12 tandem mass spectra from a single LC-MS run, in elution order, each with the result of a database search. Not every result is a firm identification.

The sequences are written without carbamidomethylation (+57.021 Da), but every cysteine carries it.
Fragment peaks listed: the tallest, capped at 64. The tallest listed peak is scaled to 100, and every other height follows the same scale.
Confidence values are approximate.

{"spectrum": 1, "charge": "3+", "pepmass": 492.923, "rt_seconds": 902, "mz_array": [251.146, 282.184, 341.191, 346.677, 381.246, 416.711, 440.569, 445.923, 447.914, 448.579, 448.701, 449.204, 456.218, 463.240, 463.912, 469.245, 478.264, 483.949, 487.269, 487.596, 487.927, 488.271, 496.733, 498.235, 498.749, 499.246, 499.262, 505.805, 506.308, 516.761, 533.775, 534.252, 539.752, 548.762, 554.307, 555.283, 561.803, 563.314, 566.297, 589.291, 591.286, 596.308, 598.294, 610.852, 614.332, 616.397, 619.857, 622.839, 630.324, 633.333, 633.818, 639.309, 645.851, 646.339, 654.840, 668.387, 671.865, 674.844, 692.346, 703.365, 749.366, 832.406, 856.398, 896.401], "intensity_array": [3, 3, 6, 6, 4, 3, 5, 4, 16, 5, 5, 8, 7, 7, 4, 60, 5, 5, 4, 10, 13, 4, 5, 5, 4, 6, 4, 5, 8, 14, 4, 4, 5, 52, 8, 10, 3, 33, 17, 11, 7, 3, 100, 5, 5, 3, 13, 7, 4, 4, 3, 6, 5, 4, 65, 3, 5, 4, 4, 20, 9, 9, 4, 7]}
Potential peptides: {"APIVTVM[Oxidation]GHVDHGK": "near certain, 99%"}
Peak assignments:
341.191 → y3+
456.218 → y4+
555.283 → y5+
692.346 → y6+
346.677 → y6++
749.366 → y7+
896.401 → y8+
448.701 → y8++
498.235 → y9++
548.762 → y10++
598.294 → y11++
654.840 → y12++
703.365 → y13++
469.245 → y13+++
282.184 → b3+
381.246 → b4+
832.406 → y8-CH4SO+
516.761 → y10-CH4SO++
539.752 → y10-H2O++
566.297 → y11-CH4SO++
589.291 → y11-H2O++
622.839 → y12-CH4SO++

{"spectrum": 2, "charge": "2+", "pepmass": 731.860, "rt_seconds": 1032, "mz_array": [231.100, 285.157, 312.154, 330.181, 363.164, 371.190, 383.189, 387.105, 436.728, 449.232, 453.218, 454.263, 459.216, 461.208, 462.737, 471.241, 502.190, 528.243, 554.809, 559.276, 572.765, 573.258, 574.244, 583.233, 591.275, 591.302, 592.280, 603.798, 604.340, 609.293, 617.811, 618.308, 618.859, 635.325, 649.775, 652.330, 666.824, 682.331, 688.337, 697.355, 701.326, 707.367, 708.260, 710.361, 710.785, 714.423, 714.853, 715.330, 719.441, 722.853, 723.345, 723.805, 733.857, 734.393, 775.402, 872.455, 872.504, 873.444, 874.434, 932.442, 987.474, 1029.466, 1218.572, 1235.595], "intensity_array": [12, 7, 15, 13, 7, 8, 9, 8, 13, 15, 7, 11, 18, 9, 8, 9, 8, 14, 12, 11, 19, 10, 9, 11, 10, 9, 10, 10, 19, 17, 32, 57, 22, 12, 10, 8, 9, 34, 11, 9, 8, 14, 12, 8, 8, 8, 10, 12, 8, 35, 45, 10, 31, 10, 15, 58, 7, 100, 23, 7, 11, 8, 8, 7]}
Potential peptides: {"VETFNPGNSVKDR": "very likely, 90%"}
Peak assignments:
604.340 → y5+
775.402 → y7+
872.455 → y8+
436.728 → y8++
617.811 → y11++
682.331 → y12++
591.275 → b5+
609.293 → y11-NH3++
312.154 → b3-H2O+
574.244 → b5-NH3+
722.853 → p-H2O++
723.345 → p-NH3++
363.164 → int TFN

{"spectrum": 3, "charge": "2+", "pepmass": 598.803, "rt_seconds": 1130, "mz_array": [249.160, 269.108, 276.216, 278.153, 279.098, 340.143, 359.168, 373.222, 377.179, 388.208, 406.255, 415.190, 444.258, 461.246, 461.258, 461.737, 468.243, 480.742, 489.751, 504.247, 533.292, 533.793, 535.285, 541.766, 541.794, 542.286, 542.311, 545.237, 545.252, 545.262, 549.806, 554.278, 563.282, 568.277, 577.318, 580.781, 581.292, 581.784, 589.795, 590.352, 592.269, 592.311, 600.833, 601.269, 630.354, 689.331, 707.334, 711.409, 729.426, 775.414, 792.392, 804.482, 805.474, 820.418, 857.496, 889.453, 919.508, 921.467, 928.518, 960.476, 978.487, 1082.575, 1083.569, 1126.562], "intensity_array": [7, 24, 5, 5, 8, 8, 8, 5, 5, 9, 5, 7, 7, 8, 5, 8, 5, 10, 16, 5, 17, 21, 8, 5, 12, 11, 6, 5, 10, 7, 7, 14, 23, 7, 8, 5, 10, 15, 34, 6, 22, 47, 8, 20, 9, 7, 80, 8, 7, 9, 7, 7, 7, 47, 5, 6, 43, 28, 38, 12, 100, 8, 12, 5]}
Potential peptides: {"AFGTIDGEMKK": "near certain, 99%"}
Peak assignments:
406.255 → y3+
535.285 → y4+
592.311 → y5+
707.334 → y6+
820.418 → y7+
921.467 → y8+
461.246 → y8++
978.487 → y9+
489.751 → y9++
563.282 → y10++
377.179 → b4+
689.331 → y6-H2O+
960.476 → y9-H2O+
480.742 → y9-H2O++
554.278 → y10-H2O++
359.168 → b4-H2O+
589.795 → p-H2O++

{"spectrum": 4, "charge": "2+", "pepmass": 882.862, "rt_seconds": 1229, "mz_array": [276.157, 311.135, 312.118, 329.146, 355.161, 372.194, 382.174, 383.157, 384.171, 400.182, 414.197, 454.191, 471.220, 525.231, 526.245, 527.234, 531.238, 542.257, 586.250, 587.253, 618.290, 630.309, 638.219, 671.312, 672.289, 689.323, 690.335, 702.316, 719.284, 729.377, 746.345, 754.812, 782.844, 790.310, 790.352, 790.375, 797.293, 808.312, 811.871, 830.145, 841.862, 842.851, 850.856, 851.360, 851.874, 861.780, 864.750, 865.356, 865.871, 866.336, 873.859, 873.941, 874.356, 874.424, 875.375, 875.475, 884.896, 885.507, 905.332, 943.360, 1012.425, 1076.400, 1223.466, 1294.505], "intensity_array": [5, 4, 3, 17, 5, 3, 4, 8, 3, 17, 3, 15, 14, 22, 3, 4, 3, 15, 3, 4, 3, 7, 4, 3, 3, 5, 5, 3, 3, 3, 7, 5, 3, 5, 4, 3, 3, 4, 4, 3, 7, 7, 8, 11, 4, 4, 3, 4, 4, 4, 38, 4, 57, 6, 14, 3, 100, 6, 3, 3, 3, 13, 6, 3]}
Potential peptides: {"QEAAAAFGNDGM[Oxidation]YM[Oxidation]EK": "near certain, 99%"}
Peak assignments:
276.157 → y2+
586.250 → y4+
790.310 → y6+
905.332 → y7+
1076.400 → y9+
1223.466 → y10+
1294.505 → y11+
329.146 → b3+
400.182 → b4+
471.220 → b5+
542.257 → b6+
689.323 → b7+
746.345 → b8+
311.135 → b3-H2O+
312.118 → b3-NH3+
382.174 → b4-H2O+
383.157 → b4-NH3+
454.191 → b5-NH3+
525.231 → b6-NH3+
671.312 → b7-H2O+
672.289 → b7-NH3+
873.859 → p-H2O++
874.356 → p-NH3++

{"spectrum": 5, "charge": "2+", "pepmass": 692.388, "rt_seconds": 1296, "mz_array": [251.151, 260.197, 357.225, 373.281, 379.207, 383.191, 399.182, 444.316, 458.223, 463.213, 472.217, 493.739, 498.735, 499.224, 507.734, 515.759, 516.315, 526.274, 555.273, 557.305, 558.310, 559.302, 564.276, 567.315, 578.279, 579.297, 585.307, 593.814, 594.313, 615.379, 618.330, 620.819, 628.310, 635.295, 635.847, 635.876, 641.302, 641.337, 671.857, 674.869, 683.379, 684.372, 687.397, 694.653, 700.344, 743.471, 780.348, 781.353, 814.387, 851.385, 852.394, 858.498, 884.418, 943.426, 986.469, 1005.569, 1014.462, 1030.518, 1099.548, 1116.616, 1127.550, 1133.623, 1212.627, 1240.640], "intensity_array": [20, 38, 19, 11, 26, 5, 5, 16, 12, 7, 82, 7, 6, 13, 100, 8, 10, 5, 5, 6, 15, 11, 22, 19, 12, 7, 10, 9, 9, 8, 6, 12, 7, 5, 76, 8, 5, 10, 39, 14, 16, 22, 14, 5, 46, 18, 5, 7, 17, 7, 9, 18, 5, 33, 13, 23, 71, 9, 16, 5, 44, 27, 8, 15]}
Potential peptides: {"LHQFDKVEIVR": "near certain, 99%"}
Peak assignments:
516.315 → y4+
615.379 → y5+
743.471 → y6+
858.498 → y7+
1005.569 → y8+
1133.623 → y9+
567.315 → y9++
635.847 → y10++
251.151 → b2+
379.207 → b3+
526.274 → b4+
641.302 → b5+
1116.616 → y9-NH3+
558.310 → y9-H2O++
683.379 → p-H2O++

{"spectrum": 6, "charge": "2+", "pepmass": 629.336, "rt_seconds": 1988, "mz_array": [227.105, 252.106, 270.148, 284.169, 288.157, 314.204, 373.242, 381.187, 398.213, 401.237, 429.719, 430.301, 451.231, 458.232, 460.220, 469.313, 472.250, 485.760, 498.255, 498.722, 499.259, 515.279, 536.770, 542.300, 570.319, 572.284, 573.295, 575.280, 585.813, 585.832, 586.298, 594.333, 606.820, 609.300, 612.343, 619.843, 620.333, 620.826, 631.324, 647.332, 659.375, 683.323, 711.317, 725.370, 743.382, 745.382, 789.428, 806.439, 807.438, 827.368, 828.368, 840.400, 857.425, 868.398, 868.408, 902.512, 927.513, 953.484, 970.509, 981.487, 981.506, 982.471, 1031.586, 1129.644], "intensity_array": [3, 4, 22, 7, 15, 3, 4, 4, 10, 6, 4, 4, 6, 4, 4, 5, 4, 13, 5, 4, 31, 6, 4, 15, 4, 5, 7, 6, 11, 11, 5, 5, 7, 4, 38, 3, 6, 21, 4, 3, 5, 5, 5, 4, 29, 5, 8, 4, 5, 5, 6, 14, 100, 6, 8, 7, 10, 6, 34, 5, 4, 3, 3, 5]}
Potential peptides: {"SSLINMITNHK": "likely, 80%", "SSLINMLTNHK": "long shot, 15%"}
The I/L forms fit the peaks equally well.
Peak assignments (best match):
284.169 → y2+
398.213 → y3+
499.259 → y4+
612.343 → y5+
743.382 → y6+
857.425 → y7+
970.509 → y8+
485.760 → y8++
542.300 → y9++
585.813 → y10++
288.157 → b3+
401.237 → b4+
515.279 → b5+
381.187 → y3-NH3+
594.333 → y5-H2O+
725.370 → y6-H2O+
840.400 → y7-NH3+
953.484 → y8-NH3+
498.255 → b5-NH3+
373.242 → a4+
252.106 → int NH
314.204 → int SLI
460.220 → int NMIT

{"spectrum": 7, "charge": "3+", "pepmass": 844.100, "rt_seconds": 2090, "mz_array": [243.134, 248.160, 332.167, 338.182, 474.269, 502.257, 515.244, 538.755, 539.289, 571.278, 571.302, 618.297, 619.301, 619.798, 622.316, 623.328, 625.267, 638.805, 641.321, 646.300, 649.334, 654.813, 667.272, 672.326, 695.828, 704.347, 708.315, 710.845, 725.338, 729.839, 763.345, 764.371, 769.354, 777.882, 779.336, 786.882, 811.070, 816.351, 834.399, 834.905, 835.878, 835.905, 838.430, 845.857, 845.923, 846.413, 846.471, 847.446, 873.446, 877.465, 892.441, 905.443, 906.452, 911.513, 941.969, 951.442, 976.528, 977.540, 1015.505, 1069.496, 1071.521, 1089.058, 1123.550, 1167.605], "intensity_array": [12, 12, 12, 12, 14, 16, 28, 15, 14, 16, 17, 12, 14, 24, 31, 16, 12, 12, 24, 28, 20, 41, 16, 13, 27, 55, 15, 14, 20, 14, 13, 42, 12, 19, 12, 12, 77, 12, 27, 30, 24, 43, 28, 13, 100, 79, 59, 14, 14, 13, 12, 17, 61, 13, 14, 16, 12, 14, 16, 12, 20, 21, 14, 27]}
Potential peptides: {"VPASFLQEHNNAVFVLDKEASSK": "very likely, 90%"}
Peak assignments:
764.371 → y7+
877.465 → y8+
976.528 → y9+
1167.605 → y21++
811.070 → y22+++
502.257 → b5+
1123.550 → b10+
619.301 → b11++
654.813 → b12++
704.347 → b13++
777.882 → b14++
646.300 → b12-NH3++
695.828 → b13-NH3++
474.269 → a5+
838.430 → p-NH3+++
977.540 → y9+ isotope

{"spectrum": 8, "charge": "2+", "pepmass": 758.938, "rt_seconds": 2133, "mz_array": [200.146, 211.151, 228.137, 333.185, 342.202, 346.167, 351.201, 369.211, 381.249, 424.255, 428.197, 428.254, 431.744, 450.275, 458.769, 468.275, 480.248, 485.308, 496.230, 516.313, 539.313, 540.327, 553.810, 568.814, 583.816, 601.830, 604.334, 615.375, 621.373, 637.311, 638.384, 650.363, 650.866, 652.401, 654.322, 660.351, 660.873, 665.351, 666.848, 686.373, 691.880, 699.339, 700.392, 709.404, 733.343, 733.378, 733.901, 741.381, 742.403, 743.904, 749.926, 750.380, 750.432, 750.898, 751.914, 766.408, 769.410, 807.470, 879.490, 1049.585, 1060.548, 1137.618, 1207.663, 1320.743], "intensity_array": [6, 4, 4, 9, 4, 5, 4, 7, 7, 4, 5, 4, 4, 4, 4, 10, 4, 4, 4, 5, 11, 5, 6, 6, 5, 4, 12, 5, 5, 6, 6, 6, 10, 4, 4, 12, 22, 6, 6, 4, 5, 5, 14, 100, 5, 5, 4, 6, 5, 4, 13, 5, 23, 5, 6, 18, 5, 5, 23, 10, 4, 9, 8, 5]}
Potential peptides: {"VPLASGLLTGKFDAK": "near certain, 99%"}
Peak assignments:
480.248 → y4+
665.351 → y6+
766.408 → y7+
879.490 → y8+
1049.585 → y10+
568.814 → y11++
1207.663 → y12+
604.334 → y12++
1320.743 → y13+
660.873 → y13++
709.404 → y14++
381.249 → b4+
468.275 → b5+
638.384 → b7+
650.363 → b13++
431.744 → y8-NH3++
700.392 → y14-H2O++
450.275 → b5-H2O+
749.926 → p-H2O++
750.432 → p-NH3++
369.211 → int PLAS
539.313 → int PLASGL

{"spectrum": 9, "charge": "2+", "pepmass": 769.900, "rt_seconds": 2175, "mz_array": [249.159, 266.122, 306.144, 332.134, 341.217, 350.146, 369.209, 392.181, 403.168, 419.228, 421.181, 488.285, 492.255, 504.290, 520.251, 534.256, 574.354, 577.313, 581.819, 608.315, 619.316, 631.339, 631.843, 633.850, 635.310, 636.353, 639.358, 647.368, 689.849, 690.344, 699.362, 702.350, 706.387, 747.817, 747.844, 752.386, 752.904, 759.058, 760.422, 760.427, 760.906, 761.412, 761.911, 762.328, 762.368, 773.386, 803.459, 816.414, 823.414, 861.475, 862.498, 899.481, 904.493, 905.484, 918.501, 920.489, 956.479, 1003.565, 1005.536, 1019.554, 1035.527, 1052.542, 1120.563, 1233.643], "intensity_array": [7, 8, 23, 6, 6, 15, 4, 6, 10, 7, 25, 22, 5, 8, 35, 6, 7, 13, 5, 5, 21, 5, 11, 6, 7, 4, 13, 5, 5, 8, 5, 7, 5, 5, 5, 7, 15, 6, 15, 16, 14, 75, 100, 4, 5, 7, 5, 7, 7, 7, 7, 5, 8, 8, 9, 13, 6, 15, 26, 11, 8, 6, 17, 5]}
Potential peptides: {"[Gln->pyro-Glu]-QHTAVVTAIM[Oxidation]PLMK": "toss-up, 55%", "[Gln->pyro-Glu]-QHTAVVTAIMPLM[Oxidation]K": "long shot, 35%", "AAYLDSGTWATAAIK": "long shot, 5%"}
Peak assignments (best match):
488.285 → y4+
635.310 → y5+
920.489 → y8+
1019.554 → y9+
350.146 → b3+
421.181 → b4+
520.251 → b5+
619.316 → b6+
904.493 → b9+
631.339 → b12++
332.134 → b3-H2O+
403.168 → b4-H2O+
702.350 → b7-H2O+
773.386 → b8-H2O+
492.255 → a5+
760.906 → p-H2O++

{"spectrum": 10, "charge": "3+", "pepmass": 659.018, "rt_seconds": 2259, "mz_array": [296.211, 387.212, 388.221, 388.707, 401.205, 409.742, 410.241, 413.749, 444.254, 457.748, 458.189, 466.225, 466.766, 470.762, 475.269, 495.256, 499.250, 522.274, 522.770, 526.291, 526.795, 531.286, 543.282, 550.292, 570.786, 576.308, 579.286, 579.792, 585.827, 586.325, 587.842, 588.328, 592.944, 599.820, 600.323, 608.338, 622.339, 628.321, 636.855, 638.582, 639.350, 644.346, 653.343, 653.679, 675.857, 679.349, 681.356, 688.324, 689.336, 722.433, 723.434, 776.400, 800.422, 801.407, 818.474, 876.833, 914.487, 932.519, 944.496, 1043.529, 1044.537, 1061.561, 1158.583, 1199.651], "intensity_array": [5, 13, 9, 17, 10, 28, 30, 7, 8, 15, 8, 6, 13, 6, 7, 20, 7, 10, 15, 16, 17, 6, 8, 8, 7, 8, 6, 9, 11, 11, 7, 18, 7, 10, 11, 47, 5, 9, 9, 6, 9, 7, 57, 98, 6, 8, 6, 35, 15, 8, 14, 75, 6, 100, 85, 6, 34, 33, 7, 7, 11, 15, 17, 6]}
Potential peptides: {"KSTAGGGEIIENPILSNFK": "very likely, 90%"}
Peak assignments:
495.256 → y4+
608.338 → y5+
818.474 → y7+
409.742 → y7++
932.519 → y8+
466.766 → y8++
1061.561 → y9+
531.286 → y9++
388.221 → b4+
688.324 → b8+
801.407 → b9+
401.205 → b9++
914.487 → b10+
457.748 → b10++
1043.529 → b11+
522.274 → b11++
579.286 → b12++
1044.537 → y9-NH3+
522.770 → y9-NH3++
570.786 → b12-NH3++
675.857 → b14-NH3++
653.343 → p-NH3+++
410.241 → y7++ isotope
579.792 → b12++ isotope
653.679 → p-NH3+++ isotope

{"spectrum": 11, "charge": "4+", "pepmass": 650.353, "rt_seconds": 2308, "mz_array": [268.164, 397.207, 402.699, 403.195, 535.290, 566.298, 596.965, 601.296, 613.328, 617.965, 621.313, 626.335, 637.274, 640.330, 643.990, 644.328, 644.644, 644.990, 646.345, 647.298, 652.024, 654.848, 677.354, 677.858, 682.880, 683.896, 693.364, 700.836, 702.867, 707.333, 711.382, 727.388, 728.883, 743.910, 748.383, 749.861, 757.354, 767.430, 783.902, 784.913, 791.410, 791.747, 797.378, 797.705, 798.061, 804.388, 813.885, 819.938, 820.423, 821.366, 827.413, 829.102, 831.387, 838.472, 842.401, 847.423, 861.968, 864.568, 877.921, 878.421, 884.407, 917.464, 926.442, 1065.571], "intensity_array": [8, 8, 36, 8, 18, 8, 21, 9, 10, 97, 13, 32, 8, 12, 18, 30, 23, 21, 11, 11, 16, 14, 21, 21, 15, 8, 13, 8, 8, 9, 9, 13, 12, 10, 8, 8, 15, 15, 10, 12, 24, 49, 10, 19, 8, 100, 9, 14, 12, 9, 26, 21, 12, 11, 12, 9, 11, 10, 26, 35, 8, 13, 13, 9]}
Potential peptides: {"IILTRPAVEAGENLGFLPGDMKEK": "very likely, 90%"}
Peak assignments:
535.290 → y4+
707.333 → y6+
804.388 → y7+
402.699 → y7++
917.464 → y8+
791.410 → y22+++
829.102 → y23+++
864.568 → b8+
682.880 → b13++
268.164 → int PAV
397.207 → int PAVE
791.747 → y22+++ isotope

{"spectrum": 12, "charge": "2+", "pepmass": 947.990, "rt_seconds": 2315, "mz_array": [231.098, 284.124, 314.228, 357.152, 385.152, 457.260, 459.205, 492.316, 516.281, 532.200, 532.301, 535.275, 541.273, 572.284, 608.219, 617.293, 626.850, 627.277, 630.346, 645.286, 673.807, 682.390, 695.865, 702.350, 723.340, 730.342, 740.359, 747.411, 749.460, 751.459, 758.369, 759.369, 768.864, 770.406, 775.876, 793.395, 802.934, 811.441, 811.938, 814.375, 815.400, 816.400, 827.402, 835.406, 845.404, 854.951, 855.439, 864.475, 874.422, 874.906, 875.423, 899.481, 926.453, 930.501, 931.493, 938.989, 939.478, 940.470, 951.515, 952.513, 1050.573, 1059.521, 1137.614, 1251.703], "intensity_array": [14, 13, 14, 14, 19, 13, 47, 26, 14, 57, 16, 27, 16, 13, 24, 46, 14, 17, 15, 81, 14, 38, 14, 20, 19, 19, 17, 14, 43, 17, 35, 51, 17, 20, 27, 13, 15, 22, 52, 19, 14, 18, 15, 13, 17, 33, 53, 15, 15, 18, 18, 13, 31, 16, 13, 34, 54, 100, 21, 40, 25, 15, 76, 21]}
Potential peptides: {"WSEEIISLSDDKFVVK": "near certain, 99%"}
Peak assignments:
492.316 → y4+
1050.573 → y9+
1137.614 → y10+
682.390 → y12++
811.441 → y14++
854.951 → y15++
532.200 → b4+
645.286 → b5+
758.369 → b6+
845.404 → b7+
702.350 → b12++
775.876 → b13++
802.934 → y14-NH3++
385.152 → b3-H2O+
627.277 → b5-H2O+
740.359 → b6-H2O+
827.402 → b7-H2O+
940.470 → b8-H2O+
816.400 → b14-H2O++
617.293 → a5+
938.989 → p-H2O++
939.478 → p-NH3++
459.205 → int SEEI

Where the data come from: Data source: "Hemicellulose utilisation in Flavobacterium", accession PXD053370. organism=Flavobacterium sp. F52. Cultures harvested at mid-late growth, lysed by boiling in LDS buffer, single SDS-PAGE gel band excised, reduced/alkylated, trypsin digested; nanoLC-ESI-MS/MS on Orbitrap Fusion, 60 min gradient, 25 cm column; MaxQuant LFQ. The sample: material: whole cells; medium: minimal A medium with glucose. Enzyme: trypsin. What were the spectra measured on? Orbitrap Fusion.